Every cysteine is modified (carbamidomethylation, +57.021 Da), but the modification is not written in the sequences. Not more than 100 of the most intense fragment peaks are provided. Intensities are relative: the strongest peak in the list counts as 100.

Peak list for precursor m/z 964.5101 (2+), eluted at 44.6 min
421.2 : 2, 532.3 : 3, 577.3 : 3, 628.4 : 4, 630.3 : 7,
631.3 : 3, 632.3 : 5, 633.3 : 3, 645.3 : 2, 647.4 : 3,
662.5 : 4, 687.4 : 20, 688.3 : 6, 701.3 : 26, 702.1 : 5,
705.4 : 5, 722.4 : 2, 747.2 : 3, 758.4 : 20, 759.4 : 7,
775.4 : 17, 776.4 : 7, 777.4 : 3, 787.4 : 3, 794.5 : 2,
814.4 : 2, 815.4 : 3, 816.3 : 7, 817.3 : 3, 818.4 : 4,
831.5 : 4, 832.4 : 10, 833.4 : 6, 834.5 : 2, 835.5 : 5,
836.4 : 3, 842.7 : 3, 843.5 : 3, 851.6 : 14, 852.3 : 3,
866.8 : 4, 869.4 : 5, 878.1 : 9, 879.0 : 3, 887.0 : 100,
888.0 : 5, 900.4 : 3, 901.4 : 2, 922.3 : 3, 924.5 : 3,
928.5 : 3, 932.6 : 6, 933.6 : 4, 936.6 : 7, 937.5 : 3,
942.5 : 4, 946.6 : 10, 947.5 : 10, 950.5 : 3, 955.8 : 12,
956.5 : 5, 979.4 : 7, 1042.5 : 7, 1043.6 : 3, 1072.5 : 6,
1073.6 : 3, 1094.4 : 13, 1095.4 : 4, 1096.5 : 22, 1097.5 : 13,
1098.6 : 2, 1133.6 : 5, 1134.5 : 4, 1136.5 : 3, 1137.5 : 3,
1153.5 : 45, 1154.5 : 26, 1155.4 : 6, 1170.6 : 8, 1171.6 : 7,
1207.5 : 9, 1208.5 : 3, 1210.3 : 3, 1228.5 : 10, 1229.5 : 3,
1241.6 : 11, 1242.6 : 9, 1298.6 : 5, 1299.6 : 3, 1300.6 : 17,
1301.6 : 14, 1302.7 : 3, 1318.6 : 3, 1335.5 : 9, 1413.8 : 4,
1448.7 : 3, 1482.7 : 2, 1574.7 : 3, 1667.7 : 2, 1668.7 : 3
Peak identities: 628.4 = b5+, 630.3 = y7+, 631.3 = y7+ M+1, 687.4 = y8+, 688.3 = y8+ M+1, 758.4 = y9+ or b6-NH3+, 775.4 = b6+, 776.4 = b6+ M+1, 814.4 = b7-H2O+, 815.4 = b7-NH3+, 832.4 = b7+, 833.4 = b7+ M+1, 851.6 = y17++, 869.4 = y10-NH3+, 955.8 = parent-H2O++, 1042.5 = b9+, 1043.6 = b9+ M+1, 1096.5 = y12+, 1097.5 = y12+ M+1, 1136.5 = y13-NH3+, 1137.5 = y13-NH3+ M+1, 1153.5 = y13+, 1154.5 = y13+ M+1, 1170.6 = b10+, 1171.6 = b10+ M+1, 1241.6 = b11+, 1242.6 = b11+ M+1, 1298.6 = b12+, 1299.6 = b12+ M+1, 1300.6 = y14+, 1301.6 = y14+ M+1, 1413.8 = y15+, 1482.7 = b14+, 1667.7 = b16+, 1668.7 = b16+ M+1
Peptide matches:
  LIQCLFGPLQAGPSNAGGK | 99%
PTMs: only the fixed ones
Chemical formula: C85H138N24O25S
Error: +3.7 ppm
Neutral mass: 1927.006 Da

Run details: Synthetic tryptic peptides representing human proteins were made in pools of about 1,000 peptides and measured by LC-MS/MS. Runs differ by peptide pool and by fragmentation method (HCD, CID, ETD, EThCD), to build a spectral library for deep-learning spectrum prediction. Experimental condition: run type: standard; material: synthetic tryptic peptide pool. Acquisition details: instrument Orbitrap Fusion ETD, fragmentation CID. Fragment m/z values are accurate only to about 0.5. Sample: chemically synthesised peptides.